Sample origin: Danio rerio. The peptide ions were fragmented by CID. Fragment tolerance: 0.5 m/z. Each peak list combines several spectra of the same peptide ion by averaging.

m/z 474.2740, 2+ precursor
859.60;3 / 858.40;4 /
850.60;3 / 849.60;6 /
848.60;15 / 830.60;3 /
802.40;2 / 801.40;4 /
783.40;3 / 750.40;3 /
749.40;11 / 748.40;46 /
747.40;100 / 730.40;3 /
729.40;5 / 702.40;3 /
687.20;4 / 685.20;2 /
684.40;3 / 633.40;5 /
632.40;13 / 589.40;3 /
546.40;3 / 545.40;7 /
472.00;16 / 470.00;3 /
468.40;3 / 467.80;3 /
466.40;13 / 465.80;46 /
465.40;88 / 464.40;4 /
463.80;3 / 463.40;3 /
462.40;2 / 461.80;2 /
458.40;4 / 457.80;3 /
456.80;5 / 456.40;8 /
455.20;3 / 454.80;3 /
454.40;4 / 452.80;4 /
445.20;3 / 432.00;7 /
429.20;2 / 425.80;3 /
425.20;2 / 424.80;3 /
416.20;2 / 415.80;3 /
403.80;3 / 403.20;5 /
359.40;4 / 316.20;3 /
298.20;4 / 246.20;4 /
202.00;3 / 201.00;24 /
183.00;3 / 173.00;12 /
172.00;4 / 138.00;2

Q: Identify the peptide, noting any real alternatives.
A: VTDSSVIVK
Conf.: very high
Not ruled out: none

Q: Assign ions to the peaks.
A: y2 = 246.20 | y3 = 359.40 | y4 = 458.40 | y5 = 545.40 | y6 = 632.40 | y7 = 747.40 | y8 = 848.60 | b2 = 201.00 | b3 = 316.20 | b4 = 403.20 | b6 = 589.40 | b7 = 702.40 | b8 = 801.40 | y7-H2O = 729.40 | b3-H2O = 298.20 | b7-H2O = 684.40 | b8-H2O = 783.40 | precursor-H2O++ = 465.40 | y5 isotope = 546.40 | y6 isotope = 633.40 | y7 isotope = 748.40 | b8 isotope = 802.40 | y8 isotope = 849.60